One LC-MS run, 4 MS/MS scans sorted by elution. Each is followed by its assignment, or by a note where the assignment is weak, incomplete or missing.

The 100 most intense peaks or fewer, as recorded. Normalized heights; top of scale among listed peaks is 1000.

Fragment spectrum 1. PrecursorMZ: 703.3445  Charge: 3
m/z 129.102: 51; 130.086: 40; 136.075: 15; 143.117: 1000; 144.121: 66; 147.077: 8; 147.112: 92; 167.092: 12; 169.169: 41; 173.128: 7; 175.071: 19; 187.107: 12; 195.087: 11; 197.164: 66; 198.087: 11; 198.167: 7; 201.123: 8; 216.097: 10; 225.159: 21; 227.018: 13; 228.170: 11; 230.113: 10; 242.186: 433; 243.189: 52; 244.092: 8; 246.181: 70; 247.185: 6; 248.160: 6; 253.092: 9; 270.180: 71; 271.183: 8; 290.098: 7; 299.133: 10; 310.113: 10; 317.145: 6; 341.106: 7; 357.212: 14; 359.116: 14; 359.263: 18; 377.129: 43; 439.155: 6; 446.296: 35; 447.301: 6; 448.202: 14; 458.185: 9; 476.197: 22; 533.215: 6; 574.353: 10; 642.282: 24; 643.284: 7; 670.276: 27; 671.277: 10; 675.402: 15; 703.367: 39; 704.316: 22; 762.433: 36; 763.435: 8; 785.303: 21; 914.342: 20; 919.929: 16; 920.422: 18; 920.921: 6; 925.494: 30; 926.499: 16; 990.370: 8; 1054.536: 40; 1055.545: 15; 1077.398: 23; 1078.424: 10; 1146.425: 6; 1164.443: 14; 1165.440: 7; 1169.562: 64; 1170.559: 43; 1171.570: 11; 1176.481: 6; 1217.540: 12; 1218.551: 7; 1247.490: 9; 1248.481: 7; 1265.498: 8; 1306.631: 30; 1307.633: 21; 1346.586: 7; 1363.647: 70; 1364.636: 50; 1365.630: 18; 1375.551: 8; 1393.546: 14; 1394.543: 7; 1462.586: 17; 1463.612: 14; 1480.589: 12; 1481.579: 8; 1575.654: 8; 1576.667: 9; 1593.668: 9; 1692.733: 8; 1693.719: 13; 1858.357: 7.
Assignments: 129.102 is y1-H2O, 130.086 is y1-NH3, 136.075 is immonium Y, 143.117 is a1, 144.121 is a1 13C, 147.077 is int. SS-CO, 147.112 is y1, 167.092 is int. GH-CO, 173.128 is int. SL-CO, 175.071 is int. SS, 187.107 is int. VS, 195.087 is int. GH, 198.087 is int. QS-H2O, 201.123 is int. SL, 216.097 is int. QS, 228.170 is y2-H2O, 230.113 is int. TQ, 242.186 is a2, 243.189 is a2 13C, 246.181 is y2, 247.185 is y2 13C, 253.092 is int. HD, 270.180 is b2, 271.183 is b2 13C, 290.098 is int. SSD, 299.133 is int. STQ-H2O, 310.113 is int. GHD, 317.145 is int. STQ, 357.212 is b3, 359.263 is y3, 377.129 is int. SSSD, 439.155 is int. GHDE, 446.296 is y4, 447.301 is y4 13C, 574.353 is y5, 675.402 is y6, 762.433 is y7, 763.435 is y7 13C, 919.929 is y17^2, 925.494 is y8, 926.499 is y8 13C, 1054.536 is y9, 1055.545 is y9 13C, 1169.562 is y10, 1170.559 is y10 13C, 1171.570 is y10 13C2, 1306.631 is y11, 1307.633 is y11 13C, 1346.586 is b12, 1363.647 is y12
Best candidate: [Carbamidomethyl]-IVSSSDVGHDEYSTQSLVK - 75% or another sequence or form - 25%

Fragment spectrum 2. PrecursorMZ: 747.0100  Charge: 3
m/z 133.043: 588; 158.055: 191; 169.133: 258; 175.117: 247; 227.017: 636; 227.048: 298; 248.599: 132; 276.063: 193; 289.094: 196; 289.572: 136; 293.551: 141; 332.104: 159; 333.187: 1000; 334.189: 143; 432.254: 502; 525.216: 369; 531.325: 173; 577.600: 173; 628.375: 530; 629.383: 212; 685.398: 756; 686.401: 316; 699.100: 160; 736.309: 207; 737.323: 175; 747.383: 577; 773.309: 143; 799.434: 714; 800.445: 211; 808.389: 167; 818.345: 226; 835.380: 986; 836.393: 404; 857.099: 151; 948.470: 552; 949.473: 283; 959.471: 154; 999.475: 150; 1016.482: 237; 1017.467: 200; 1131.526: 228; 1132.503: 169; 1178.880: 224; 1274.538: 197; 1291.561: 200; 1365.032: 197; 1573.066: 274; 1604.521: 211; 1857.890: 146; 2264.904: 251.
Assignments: 133.043 is immonium C(cam), 158.055 is b1, 175.117 is y1, 276.063 is int. C[Carbamidomethyl]D, 289.094 is b2, 333.187 is y3, 334.189 is int. VHP, 432.254 is y4, 525.216 is b4, 531.325 is y5, 628.375 is y6, 629.383 is y6 13C, 685.398 is y7, 686.401 is y7 13C, 736.309 is b6, 799.434 is y8, 800.445 is y8 13C, 818.345 is b7-NH3, 835.380 is b7, 948.470 is b8, 949.473 is b8 13C, 959.471 is y9, 999.475 is y10-NH3, 1016.482 is y10, 1131.526 is y11, 1274.538 is y12-NH3, 1291.561 is y12
Best candidate: [Carbamyl]-NMVHPNVIC[Carbamidomethyl]DGC[Carbamidomethyl]NGPVVGTR - 90%
Calculated mass: 2238.0092 Da
Mass error: -0.5 ppm
Source protein: Sequestosome-1 (SQSTM1, Q13501)
Residues: 120-139
Residues whose order the peaks leave open: V3-H4, P5-N6, G18-T19

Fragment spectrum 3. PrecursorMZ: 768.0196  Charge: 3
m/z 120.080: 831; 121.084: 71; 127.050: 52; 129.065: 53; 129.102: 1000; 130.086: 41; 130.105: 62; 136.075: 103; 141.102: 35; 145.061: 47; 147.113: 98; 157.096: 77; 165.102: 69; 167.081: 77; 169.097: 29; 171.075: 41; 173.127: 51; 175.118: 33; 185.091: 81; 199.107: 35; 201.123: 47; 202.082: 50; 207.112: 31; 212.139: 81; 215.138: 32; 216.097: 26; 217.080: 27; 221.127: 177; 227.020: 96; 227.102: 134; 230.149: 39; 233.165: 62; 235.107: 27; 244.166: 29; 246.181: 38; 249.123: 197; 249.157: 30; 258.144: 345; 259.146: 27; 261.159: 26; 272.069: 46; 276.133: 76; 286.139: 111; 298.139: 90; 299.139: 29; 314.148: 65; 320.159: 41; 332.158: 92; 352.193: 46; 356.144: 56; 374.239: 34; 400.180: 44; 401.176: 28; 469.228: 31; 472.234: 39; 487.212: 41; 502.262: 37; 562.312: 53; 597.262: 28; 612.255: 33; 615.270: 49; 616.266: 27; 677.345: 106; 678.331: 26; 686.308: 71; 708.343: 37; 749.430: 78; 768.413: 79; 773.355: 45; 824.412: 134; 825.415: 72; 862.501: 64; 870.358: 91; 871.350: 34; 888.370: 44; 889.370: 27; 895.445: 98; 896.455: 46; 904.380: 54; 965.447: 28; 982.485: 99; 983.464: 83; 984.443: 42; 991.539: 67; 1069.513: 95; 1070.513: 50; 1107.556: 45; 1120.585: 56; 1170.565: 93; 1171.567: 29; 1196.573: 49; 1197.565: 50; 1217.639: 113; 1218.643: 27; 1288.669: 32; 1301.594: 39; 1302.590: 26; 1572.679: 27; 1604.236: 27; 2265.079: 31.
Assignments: 120.080 is immonium F, 121.084 is immonium F 13C, 129.102 is y1-H2O, 130.086 is y1-NH3, 130.105 is y1-H2O 13C, 145.061 is a1, 147.113 is y1, 246.181 is y2, 258.144 is a2, 259.146 is a2 13C, 286.139 is b2, 374.239 is y3, 400.180 is b3, 401.176 is int. NSQA, 487.212 is b4, 562.312 is y5, 597.262 is b5-H2O, 615.270 is b5, 677.345 is y6, 686.308 is b6, 824.412 is y7, 825.415 is y7 13C, 870.358 is b8-H2O, 871.350 is b8-NH3, 888.370 is b8, 889.370 is b8 13C, 895.445 is y8, 896.455 is y8 13C, 965.447 is y9-NH3, 982.485 is y9, 1069.513 is y10, 1070.513 is y10 13C, 1170.565 is y11, 1171.567 is y11 13C, 1301.594 is y12, 1302.590 is y12 13C
Best candidate: [Carbamidomethyl]-DLNSQADSLMTSSAFDTSQVK - 70% or another sequence or form - 30%

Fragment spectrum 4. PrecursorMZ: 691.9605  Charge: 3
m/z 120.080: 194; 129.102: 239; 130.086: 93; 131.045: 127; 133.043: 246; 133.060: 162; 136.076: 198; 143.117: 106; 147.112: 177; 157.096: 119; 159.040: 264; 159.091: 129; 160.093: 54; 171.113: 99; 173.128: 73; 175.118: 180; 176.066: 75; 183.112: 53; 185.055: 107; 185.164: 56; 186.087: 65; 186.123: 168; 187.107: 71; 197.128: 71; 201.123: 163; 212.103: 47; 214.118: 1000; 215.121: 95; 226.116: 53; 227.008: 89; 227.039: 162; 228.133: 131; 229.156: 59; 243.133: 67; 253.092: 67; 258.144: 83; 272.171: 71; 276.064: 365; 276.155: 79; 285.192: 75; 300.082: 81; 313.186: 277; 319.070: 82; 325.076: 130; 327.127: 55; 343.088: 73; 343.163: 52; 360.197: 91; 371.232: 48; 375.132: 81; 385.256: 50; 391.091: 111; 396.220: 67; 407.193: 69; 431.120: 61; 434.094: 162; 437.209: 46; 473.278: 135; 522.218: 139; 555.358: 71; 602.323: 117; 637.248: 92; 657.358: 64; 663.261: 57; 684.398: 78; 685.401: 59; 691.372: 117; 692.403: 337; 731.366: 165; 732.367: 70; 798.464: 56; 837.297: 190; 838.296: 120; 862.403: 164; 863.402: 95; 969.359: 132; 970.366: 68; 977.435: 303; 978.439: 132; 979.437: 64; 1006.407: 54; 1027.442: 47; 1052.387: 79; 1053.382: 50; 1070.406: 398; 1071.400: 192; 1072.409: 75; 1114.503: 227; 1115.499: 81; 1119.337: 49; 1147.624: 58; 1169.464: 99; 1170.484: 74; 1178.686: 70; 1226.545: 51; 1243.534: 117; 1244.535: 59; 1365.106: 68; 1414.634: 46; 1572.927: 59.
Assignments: 131.045 is a1, 133.043 is immonium C(cam), 159.040 is b1, 175.118 is y1, 319.070 is b2, 360.197 is y3, 375.132 is int. C[Carbamidomethyl]DV, 434.094 is b3, 473.278 is y4, 602.323 is y5, 731.366 is y6, 732.367 is y6 13C, 862.403 is y7, 863.402 is y7 13C, 977.435 is y8, 978.439 is y8 13C, 979.437 is y8 13C2, 1114.503 is y9, 1115.499 is y9 13C, 1243.534 is y10, 1244.535 is y10 13C
Best candidate: [Carbamyl]-DC[Carbamidomethyl]DVQGLEHDMEEINAR - 85% or another sequence or form - 15%
Calculated mass: 2072.8528 Da
Mass error: +3.3 ppm
Source protein: Microtubule-actin cross-linking factor 1, isoforms 6/7 (MACF1, O94854)
Residues: 1435-1451
Residues whose order the peaks leave open: V4-L7, N15-A16

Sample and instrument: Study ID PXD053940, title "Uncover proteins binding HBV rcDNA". Species: Homo sapiens. Conditions of this sample: strain: HepG2-NTCP-K7; material: cell extract; time: 5 min; extract: streptavidin bead pull-down, urea elution. Digested with trypsin. Acquisition details: instrument Orbitrap Exploris 480, fragmentation HCD.